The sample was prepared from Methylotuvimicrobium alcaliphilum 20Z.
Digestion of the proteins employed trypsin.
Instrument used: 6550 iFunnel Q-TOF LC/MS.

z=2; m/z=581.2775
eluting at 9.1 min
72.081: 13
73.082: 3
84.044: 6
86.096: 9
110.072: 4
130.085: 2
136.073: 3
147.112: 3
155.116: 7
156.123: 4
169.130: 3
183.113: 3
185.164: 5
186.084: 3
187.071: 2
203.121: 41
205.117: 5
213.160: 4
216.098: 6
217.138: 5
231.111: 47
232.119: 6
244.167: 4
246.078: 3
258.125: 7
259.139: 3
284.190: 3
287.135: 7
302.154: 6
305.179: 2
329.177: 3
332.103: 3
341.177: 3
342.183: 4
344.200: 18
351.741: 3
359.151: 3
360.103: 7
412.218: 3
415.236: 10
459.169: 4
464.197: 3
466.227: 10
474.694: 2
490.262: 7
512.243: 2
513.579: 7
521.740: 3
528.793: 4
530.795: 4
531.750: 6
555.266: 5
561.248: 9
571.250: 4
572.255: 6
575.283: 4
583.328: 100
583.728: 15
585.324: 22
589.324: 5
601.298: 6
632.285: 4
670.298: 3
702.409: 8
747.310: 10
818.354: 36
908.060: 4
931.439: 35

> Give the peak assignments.
203.121 [a2], 818.354 [y8], 931.439 [y9], 344.200 [b3], 72.081 [V immonium], 466.227 [y9 2+], 747.310 [y7], 415.236 [b4], 86.096 [L/I immonium], 561.248 [y5], 601.298 [b6], 531.750 [y10 2+], 632.285 [y6], 464.197 [y4], 359.151 [y3-H2O], 147.112 [y1], 130.085 [y1-NH3]

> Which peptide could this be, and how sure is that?
VMIADAPSDDK
Probability correct: 0.99
Also possible: none close

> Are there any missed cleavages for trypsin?
The peptide contains none.

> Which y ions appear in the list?
y1, y4, y5, y6, y7, y8, y9 and y10.

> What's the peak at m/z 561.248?
The ion y5 gives the peak at m/z 561.248; it corresponds to the last 5 residues (PSDDK), charge 1+.

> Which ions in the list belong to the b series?
b3, b4 and b6.